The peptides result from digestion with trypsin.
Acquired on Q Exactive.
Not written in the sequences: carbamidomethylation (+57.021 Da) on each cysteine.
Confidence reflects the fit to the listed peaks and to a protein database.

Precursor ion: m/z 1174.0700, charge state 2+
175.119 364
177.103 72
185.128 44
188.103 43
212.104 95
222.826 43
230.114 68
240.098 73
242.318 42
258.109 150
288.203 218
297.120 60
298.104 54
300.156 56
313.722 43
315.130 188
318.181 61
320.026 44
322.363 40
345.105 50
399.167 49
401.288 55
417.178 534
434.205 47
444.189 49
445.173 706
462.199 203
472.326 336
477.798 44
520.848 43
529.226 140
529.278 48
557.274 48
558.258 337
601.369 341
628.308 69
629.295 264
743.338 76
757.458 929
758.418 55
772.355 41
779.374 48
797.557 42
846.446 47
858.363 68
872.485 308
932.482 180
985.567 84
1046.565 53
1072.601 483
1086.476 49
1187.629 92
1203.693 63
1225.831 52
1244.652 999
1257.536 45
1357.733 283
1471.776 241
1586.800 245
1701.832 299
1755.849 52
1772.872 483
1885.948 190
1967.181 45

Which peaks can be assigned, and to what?
1244.652 → y12
757.458 → y7
445.173 → b4-17
1072.601 → y10
1772.872 → y17
175.119 → y1
601.369 → y5
558.258 → b5-17
472.326 → y4
872.485 → y8
1701.832 → y16
1357.733 → y13
629.295 → b6-17
1586.800 → y15
1471.776 → y14
288.203 → y2
462.199 → b4
1885.948 → y18
315.130 → b3
258.109 → b2
1187.629 → y11
985.567 → y9
743.338 → b7-18
240.098 → b2-18
628.308 → b6-18
858.363 → b8-18
230.114 → a2
318.181 → internal GFL
297.120 → b3-18
300.156 → internal LAD
401.288 → y3
298.104 → b3-17
1755.849 → y17-17
345.105 → internal DDN
444.189 → b4-18
1086.476 → b10-17
557.274 → b5-18
434.205 → a4
1257.536 → b12-18
185.128 → internal LA

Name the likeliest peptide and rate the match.
QEGFLADDNLGDSLDGVEALIR (confident, 99%)

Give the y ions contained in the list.
y1, y2, y3, y4, y5, y7, y8, y9, y10, y11, y12, y13, y14, y15, y16, y17 and y18.

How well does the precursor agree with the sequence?
-3.6 ppm, based on a calculated m/z of 1174.0742.

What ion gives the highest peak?
m/z 1244.652 is labelled y12, which refers to the last 12 residues (GDSLDGVEALIR), charge 1+.